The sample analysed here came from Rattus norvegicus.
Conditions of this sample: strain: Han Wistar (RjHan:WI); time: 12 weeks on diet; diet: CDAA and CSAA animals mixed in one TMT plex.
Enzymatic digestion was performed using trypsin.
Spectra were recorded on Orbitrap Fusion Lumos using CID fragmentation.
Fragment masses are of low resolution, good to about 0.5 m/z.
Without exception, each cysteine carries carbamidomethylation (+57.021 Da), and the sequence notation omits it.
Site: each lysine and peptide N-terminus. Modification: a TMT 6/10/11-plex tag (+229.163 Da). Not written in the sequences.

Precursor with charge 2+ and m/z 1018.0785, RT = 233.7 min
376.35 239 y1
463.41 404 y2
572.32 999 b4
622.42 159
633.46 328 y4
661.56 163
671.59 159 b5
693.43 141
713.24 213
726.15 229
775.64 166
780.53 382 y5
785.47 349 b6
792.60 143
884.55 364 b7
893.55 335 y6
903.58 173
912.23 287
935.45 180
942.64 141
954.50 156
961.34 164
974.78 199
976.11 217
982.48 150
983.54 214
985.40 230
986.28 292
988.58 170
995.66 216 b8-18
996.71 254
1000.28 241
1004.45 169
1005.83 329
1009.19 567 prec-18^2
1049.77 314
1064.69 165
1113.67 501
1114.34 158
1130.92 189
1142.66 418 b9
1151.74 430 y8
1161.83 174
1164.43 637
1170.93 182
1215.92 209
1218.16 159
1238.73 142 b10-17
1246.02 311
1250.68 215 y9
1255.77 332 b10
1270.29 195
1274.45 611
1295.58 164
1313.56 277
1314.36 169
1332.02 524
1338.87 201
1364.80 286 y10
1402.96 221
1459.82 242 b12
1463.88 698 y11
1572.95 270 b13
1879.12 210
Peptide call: GLGDVNVEELFGISK (0.99)
Modifications: only the fixed ones
Backbone bonds with an ion: 10 of 14
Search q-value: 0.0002
Organism: Rattus norvegicus
Observed mass: 2034.142 Da
Order not shown by the fragments: G1-D4